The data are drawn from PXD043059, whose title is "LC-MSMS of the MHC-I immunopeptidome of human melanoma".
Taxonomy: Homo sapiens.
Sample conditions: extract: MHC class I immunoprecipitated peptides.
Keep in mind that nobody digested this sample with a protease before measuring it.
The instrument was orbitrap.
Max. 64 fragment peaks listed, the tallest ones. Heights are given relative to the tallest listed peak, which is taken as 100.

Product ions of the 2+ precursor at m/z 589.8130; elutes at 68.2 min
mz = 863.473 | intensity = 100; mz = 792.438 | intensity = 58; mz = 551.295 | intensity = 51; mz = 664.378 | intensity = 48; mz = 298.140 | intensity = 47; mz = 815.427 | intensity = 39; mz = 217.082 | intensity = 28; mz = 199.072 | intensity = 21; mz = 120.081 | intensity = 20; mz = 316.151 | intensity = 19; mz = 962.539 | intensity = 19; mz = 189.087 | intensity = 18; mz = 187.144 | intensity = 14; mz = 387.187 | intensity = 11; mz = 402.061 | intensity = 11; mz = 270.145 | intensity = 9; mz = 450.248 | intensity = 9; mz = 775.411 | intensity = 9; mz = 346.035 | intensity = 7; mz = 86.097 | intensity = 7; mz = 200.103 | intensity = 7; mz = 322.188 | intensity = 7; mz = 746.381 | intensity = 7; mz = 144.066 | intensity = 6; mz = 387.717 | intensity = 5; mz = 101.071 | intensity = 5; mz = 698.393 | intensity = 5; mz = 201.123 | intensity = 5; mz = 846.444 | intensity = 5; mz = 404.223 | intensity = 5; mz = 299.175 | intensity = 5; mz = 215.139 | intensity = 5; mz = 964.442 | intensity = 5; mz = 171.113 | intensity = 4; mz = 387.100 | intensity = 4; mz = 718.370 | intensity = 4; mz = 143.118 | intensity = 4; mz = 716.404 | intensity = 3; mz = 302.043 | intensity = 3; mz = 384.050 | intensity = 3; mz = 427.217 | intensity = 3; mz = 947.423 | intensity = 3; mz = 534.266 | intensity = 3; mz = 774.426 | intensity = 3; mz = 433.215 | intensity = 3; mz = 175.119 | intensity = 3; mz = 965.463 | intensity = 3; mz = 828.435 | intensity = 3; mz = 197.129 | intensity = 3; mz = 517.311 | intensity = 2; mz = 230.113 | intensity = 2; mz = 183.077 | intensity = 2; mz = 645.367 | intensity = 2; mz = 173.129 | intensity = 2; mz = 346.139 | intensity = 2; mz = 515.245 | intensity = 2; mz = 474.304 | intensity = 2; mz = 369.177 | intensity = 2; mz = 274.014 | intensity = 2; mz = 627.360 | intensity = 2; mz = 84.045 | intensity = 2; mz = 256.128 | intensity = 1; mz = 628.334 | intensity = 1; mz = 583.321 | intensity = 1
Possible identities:
#1 DTVAQITQRF [99%]
Modified residues: none; Elemental formula: C51H83N15O17; Error: +2.0 ppm; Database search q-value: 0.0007; Order not fixed by the main ion series: D1-T2, R9-F10
Peak identities: y_7 (863.473), y_6 (792.438), y_4 (551.295), y_5 (664.378), b_3-H2O (298.140), b_2 (217.082), b_2-H2O (199.072), imm F (120.081), b_3 (316.151), y_8 (962.539), a_2 (189.087), int(IT-CO) (187.144), b_4 (387.187), y_3 (450.248), y_6-NH3 (775.411), imm L/I (86.097), int(AQ) (200.103), y_2 (322.188), y_6-H2O^2+ (387.717), imm Q (101.071), int(TV) (201.123), y_7-NH3 (846.444), int(IT) (215.139), int(VA) (171.113), int(VA-CO) (143.118), y_4-NH3 (534.266), y_6-H2O (774.426), y_3-NH3 (433.215), int(IT-H2O) (197.129), int(TQ) (230.113), int(TV-CO) (173.129), b_5 (515.245), b_4-H2O (369.177), imm Q-NH3 (84.045), b_6 (628.334)